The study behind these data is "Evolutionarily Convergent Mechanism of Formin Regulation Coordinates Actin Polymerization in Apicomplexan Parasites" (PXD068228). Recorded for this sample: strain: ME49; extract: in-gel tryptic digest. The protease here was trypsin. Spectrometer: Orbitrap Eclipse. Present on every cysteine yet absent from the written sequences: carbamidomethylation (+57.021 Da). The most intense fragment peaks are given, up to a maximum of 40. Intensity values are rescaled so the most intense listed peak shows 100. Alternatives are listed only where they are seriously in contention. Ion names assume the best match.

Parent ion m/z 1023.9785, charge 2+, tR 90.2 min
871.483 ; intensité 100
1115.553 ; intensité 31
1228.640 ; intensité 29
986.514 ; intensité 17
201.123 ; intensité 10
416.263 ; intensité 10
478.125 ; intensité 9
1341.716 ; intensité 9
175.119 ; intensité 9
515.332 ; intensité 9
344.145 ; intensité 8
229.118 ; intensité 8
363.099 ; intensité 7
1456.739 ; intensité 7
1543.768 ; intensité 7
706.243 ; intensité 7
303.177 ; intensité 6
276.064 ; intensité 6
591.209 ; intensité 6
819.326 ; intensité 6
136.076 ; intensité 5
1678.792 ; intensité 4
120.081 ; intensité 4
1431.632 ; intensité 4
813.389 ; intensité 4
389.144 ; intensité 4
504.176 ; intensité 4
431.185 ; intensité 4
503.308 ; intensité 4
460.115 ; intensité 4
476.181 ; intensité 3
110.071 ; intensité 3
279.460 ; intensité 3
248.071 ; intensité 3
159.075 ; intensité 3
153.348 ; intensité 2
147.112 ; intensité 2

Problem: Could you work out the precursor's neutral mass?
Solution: First m/z − 1.00728, then × 2: 2045.942 Da.

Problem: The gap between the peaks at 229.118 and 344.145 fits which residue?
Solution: It works out to 115.027, which fits aspartate (D) (residue mass 115.027).

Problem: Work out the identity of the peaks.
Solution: y1 +R = 175.119; y2 +Q = 303.177; y3 +I = 416.263; y4 +V = 515.332; y7 +PCV = 871.483; y8 +D = 986.514; y9 +E = 1115.553; y10 +L = 1228.640; y11 +L = 1341.716; y12 +D = 1456.739; y13 +S = 1543.768; b2 +DI = 229.118; b3 +D = 344.145; b4 +C = 504.176; b5 +S = 591.209; b6 +D = 706.243; b7 +L = 819.326; a2 = 201.123; a4 = 476.181; internal-CS = 248.071; internal-DC = 276.064; internal-DCS = 363.099; internal-DCSD = 478.125

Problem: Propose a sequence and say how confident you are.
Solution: DIDCSDLLEDPCVVIQR (99%)

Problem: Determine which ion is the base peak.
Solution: m/z 871.483 is assigned as y7, that is, the last 7 residues (PCVVIQR), charge 1+.

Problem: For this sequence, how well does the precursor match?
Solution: theoretical_mz=1023.9772; error=+1.3 ppm.